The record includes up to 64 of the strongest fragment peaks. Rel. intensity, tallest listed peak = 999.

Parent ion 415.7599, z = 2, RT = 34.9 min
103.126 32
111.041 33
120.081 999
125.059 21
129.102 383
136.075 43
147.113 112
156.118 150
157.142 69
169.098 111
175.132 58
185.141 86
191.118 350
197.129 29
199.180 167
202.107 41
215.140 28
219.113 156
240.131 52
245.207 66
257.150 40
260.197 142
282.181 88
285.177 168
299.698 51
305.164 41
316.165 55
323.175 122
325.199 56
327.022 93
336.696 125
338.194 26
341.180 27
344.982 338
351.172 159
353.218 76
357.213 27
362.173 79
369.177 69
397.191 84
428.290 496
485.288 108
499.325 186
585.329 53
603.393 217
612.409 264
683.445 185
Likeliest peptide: FALAPALK
Conf.: firm, 99%
PTMs: none
Monoisotopic mass: 829.5062 Da
Explained intensity: 56%
Backbone bonds with an ion: 6 of 7
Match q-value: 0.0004
Order not shown by the fragments: P5-A6
Ion assignments:
| m/z | ion |
|---|---|
| 147.11 | y1 |
| 260.20 | y2 |
| 428.29 | y4 |
| 499.33 | y5 |
| 612.41 | y6 |
| 683.45 | y7 |
| 219.11 | b2 |
| 129.10 | y1-H2O |
| 191.12 | a2 |
| 169.10 | int AP |
| 282.18 | int LAP |
| 353.22 | int ALAP |
| 120.08 | immonium F |

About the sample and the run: Cleavage enzyme: trypsin.